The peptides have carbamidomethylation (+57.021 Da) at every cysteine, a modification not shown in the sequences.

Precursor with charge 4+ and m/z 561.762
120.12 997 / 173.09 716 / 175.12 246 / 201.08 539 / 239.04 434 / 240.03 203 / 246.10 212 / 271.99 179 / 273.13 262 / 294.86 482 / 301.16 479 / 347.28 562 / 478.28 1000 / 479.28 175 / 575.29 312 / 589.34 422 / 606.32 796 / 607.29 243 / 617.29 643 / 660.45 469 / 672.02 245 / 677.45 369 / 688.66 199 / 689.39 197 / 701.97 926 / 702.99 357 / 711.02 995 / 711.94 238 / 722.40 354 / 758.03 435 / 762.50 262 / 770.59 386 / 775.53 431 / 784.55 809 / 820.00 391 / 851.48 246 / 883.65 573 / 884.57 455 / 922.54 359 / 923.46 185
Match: HYNSDLGDGRGFTFAQMTAR
Conf.: 0.99
Alternatives: -
PTMs: none | Share of listed intensity explained: 52% | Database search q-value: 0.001 | Neutral mass: 2243.019 Da | Residues whose order the peaks leave open: H1-Y2, N3-D5, G7-D8, G9-F12
Labelled peaks: y1 +R 175.12, y2 +A 246.10, y3 +T 347.28, y4 +M 478.28, y5 +Q 606.32, y6 +A 677.45, y12^2 672.02, y14^2 +GD 758.03, b2 +HY 301.16, b5 +NSD 617.29, b12^2 660.45, b13^2 +T 711.02, b14^2 +F 784.55, b15^2 +A 820.00, a2 273.13, Imm-F 120.12, y4+i 479.28, y5+i 607.29

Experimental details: The study covers Rhizobium sp. Leaf68 and Sphingomonas sp. Leaf257. Digestion of the proteins employed trypsin. MS2 spectra: HCD, acquired on Orbitrap Fusion. Fragment m/z values are accurate only to about 0.5.